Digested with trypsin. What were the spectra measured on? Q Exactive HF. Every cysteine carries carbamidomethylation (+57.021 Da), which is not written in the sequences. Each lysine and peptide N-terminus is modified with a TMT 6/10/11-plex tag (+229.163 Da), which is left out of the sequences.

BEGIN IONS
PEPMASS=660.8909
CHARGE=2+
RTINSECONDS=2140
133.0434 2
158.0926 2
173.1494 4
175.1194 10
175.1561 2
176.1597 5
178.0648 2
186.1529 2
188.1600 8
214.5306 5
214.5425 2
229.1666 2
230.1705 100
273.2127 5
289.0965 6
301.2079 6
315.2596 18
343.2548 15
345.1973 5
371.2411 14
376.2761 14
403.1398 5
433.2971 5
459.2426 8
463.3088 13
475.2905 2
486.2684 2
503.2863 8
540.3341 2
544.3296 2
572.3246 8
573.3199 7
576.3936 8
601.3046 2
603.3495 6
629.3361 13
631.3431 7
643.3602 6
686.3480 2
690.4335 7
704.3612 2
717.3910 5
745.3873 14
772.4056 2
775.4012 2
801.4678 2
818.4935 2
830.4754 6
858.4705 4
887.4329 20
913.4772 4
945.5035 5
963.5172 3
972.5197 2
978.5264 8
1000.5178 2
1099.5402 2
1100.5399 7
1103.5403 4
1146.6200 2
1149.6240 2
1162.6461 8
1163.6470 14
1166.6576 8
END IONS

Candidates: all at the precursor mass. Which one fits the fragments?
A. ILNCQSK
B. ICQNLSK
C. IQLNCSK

ICQNLSK, labeled B. Matches among the b and y ions: 6 for A, 12 for B and 6 for C.

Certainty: very strong
Ions assigned: 376.28 y(1), 463.31 y(2), 576.39 y(3), 690.43 y(4), 818.49 y(5), 978.53 y(6), 343.25 b(1), 503.29 b(2), 631.34 b(3), 745.39 b(4), 858.47 b(5), 945.50 b(6), 801.47 y(5)-NH3, 315.26 a(1), 475.29 a(2), 603.35 a(3), 717.39 a(4), 830.48 a(5), 403.14 int. CQN, 133.04 imm(C(cam)), 230.17 whole tag
Likely also present: DNLAEDIM[Oxidation]R, charge 2, m/z 661.34; its peaks: 175.12 y(1), 459.24 b(2), 572.32 b(3), 643.36 b(4), 772.41 b(5), 887.43 b(6), 1000.52 b(7)